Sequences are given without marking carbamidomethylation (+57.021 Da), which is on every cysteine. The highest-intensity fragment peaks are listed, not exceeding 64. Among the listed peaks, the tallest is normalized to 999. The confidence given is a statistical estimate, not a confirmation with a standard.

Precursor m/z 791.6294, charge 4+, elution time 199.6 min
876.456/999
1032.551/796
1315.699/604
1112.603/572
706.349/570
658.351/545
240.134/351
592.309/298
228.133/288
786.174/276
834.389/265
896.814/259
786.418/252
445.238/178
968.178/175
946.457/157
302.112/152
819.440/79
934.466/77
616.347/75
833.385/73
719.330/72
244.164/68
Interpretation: AGVEAQYNIDQGDTEWAPSVGVGLNFGGSPK
ID confidence: fairly high, 90%
Other contenders: none
PTMs: none; Molecular formula: C139H207N37O48; Precursor mass error: -0.3 ppm; Share of listed intensity explained: 66%; Backbone bonds with an ion: 12 of 30; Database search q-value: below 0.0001; From protein: Outer membrane porin F (oprF, Q88L46); Protein's organism: Pseudomonas putida; Order not shown by the fragments: A1-V3, E4-Y7, D10-A17, P18-V20, G21-V22, G27-S29, P30-K31
Interpreted peaks:
ion	m/z
y2	244.164
y5	445.238
y6	592.309
y7	706.349
y8	819.440
y9	876.456
y11	1032.551
y14	1315.699
y14²⁺	658.351
b3	228.133
b7	719.330
b8	833.385
b9	946.457

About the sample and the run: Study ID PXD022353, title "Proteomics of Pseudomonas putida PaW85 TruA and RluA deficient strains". Source species: Pseudomonas putida KT2440. Sample conditions: strain: PaW85 (KT2440 isogenic); material: whole cells; genotype: truA deletion; medium: M9 glucose + casamino acids; time: mid-log phase. Digestion protease: trypsin. Source instrument: LTQ Orbitrap XL.